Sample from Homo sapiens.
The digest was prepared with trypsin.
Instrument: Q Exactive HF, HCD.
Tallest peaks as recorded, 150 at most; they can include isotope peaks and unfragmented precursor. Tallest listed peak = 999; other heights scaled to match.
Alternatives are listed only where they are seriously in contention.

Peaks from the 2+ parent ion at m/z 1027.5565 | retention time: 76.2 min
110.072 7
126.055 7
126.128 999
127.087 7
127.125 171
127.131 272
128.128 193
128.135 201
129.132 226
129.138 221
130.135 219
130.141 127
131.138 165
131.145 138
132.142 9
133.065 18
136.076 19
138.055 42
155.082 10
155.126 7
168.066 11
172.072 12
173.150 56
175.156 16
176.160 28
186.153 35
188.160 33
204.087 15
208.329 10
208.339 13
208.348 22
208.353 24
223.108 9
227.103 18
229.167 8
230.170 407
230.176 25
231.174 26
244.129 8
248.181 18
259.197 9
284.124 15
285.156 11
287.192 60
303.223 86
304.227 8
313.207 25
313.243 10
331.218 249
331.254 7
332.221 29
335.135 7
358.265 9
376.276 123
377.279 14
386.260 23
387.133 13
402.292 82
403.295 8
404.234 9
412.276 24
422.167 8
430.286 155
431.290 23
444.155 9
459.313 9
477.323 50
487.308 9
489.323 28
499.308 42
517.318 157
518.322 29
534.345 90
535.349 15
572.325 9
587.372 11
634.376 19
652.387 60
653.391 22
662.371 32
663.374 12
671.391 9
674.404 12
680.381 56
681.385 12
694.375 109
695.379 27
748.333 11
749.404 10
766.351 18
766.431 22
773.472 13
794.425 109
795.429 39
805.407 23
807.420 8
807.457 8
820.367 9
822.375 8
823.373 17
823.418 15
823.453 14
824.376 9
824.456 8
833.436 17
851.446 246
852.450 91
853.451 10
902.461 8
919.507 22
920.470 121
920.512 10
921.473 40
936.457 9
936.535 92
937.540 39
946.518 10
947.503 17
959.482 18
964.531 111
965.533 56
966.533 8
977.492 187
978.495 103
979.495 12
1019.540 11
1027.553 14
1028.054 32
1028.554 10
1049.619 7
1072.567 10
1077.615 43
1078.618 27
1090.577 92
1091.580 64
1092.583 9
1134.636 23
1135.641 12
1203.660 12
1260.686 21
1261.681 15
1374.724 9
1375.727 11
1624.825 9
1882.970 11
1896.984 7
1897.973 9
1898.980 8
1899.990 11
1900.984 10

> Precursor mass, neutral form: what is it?
It comes to 2053.098 Da, via (m/z − 1.00728) × 2.

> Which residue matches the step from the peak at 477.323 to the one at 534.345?
Spacing 57.022 -> glycine (G), residue mass 57.021.

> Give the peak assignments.
y1 +K[TMT6plex] at 376.276, y2 +T at 477.323, y3 +G at 534.345, y4 +C[Carbamidomethyl] at 694.375, y5 +E at 823.418, y6 +P at 920.470, y7 +G at 977.492, y8 +L at 1090.577, y9 +I at 1203.660, y10 +G at 1260.686, y11 +N at 1374.724, y13 +SY at 1624.825, b1 +[TMT6plex]-T at 331.218, b2 +V at 430.286, b3 +S at 517.318, b4 +Y at 680.381, b5 +N at 794.425, b6 +G at 851.446, b7 +I at 964.531, b8 +L at 1077.615, b9 +G at 1134.636, y1-H2O at 358.265, y2-H2O at 459.313, y5-H2O at 805.407, y6-H2O at 902.461, y7-H2O at 959.482, y8-H2O at 1072.567, b2-H2O at 412.276, b3-H2O at 499.308, b4-H2O at 662.371, b6-H2O at 833.436, b7-H2O at 946.518, b7-NH3 at 947.503, a1 at 303.223, a2 at 402.292, a3 at 489.323, a4 at 652.387, a5 at 766.431, a6 at 823.453, a7 at 936.535, a8 at 1049.619, p++ at 1027.553, internal GP-CO at 127.087, internal GP at 155.082, internal NG at 172.072, internal PE at 227.103, internal GPE at 284.124, internal NGI at 285.156, internal YNG at 335.135, internal PEC[Carbamidomethyl] at 387.133, internal SYNG at 422.167, internal GPEC[Carbamidomethyl] at 444.155, imm. Y at 136.076, cleaved tag at 230.170, reporter ion at 126.128, reporter ion at 127.125, reporter ion at 127.131, reporter ion at 128.128, reporter ion at 128.135, reporter ion at 129.132, reporter ion at 129.138, reporter ion at 130.135, reporter ion at 130.141, reporter ion at 131.138, reporter ion at 131.145, reporter ion isotope at 132.142, cleaved tag isotope at 231.174, a1 isotope at 304.227, b1 isotope at 332.221, y1 isotope at 377.279, a2 isotope at 403.295, b2 isotope at 431.290, b3 isotope at 518.322, y3 isotope at 535.349, a4 isotope at 653.391, b4-H2O isotope at 663.374, b4 isotope at 681.385, y4 isotope at 695.379, b5 isotope at 795.429, a6 isotope at 824.456, b6 isotope at 852.450, b6 2nd isotope at 853.451, y6 isotope at 921.473, a7 isotope at 937.540, b7 isotope at 965.533, b7 2nd isotope at 966.533, y7 isotope at 978.495, y7 2nd isotope at 979.495, p++ isotope at 1028.054, p++ 2nd isotope at 1028.554, b8 isotope at 1078.618, y8 isotope at 1091.580, y8 2nd isotope at 1092.583, b9 isotope at 1135.641, y10 isotope at 1261.681, y11 isotope at 1375.727

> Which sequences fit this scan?
1. [TMT6plex]-TVSYNGILGPEC[Carbamidomethyl]GTK[TMT6plex] (prob. 99%)

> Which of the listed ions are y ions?
y1, y2, y3, y4, y5, y6, y7, y8, y9, y10, y11 and y13.

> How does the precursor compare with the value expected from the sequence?
With a calculated m/z of 1027.5533, the error comes to +3.2 ppm.